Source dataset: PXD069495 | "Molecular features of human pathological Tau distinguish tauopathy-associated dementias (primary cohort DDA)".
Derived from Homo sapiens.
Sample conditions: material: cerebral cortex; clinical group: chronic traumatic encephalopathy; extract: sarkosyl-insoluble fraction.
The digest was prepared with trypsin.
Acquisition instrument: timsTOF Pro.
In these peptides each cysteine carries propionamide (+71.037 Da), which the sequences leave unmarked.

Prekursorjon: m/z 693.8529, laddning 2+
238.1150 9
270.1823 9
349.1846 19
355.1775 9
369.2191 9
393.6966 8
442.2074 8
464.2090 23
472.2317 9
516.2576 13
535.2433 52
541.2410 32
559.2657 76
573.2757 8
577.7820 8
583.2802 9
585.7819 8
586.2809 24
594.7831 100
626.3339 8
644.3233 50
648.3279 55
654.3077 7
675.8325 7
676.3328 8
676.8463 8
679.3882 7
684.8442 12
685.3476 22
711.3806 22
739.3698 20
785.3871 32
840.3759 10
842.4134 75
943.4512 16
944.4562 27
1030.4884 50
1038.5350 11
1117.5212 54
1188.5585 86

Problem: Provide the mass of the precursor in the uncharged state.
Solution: Take the m/z, subtract 1.00728, multiply what remains by 2, and you get 1385.691 Da.

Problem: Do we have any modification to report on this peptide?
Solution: Modifications to report: none.

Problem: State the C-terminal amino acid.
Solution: R, arginine.

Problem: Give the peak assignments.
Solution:
349.1846: y3 +SSR
464.2090: y4 +D
535.2433: y5 +A
648.3279: y6 +L
785.3871: y7 +H
842.4134: y8 +G
943.4512: y9 +T
472.2317: y9^2
1030.4884: y10 +S
1117.5212: y11 +S
559.2657: y11^2
1188.5585: y12 +A
594.7831: y12^2
644.3233: y13^2 +V
270.1823: b3 +VVA
739.3698: b8
1038.5350: b11 +LAD
585.7819: y12-H2O^2
586.2809: y12-NH3^2
711.3806: a8
684.8442: precursor-H2O^2
685.3476: precursor-NH3^2

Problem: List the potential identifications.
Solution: VVASSTGHLADSSR
Chance of being right: 99%

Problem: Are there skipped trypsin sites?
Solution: No site was missed.